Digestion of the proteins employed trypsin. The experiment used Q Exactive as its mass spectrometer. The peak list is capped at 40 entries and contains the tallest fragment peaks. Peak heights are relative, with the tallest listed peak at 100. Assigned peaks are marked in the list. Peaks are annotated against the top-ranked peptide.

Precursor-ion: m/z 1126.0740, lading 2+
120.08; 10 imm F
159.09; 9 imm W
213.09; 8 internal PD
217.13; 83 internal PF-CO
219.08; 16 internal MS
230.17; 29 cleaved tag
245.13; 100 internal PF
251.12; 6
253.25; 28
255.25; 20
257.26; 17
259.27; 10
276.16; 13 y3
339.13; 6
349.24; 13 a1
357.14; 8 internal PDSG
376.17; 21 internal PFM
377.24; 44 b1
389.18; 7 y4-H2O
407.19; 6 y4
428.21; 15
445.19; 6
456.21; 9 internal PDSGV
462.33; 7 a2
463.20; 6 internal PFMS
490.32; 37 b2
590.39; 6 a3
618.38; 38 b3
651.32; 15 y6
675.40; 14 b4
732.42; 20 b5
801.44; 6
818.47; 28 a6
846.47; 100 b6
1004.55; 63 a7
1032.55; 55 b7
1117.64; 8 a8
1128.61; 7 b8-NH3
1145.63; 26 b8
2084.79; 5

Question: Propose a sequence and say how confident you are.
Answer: [+229.1629]-FLQGGNWIPDSGVPFMSGI - 99%

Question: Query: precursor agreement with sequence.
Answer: Calculated m/z 1126.0746 implies an error of -0.5 ppm.